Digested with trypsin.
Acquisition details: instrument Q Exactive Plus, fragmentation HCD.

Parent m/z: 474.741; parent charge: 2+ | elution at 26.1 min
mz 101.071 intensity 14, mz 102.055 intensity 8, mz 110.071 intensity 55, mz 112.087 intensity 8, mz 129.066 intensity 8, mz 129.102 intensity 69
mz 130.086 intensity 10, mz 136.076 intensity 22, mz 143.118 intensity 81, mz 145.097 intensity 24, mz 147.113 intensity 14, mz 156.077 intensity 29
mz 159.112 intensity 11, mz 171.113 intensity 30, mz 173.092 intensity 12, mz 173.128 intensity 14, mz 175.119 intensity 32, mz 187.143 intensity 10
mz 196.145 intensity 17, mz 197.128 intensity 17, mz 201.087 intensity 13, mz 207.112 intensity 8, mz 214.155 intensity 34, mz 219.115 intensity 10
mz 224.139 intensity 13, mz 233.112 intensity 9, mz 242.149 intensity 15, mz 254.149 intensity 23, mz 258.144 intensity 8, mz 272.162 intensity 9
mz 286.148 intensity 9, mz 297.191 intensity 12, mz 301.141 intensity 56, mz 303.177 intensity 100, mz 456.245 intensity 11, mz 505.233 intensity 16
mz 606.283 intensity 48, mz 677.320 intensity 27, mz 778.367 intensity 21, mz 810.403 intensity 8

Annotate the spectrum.
y2	303.177
a2	143.118
y5	606.283
y1	175.119
b2	171.113
y6	677.320
int TA-CO	145.097
b3-H2O	254.149
y7	778.367
y4	505.233
immonium Q	101.071
int TA	173.092
y2-NH3	286.148
b3	272.162
immonium R-NH3	112.087

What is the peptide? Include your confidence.
GLTATSDQR (very strong)

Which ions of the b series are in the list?
b2 and b3.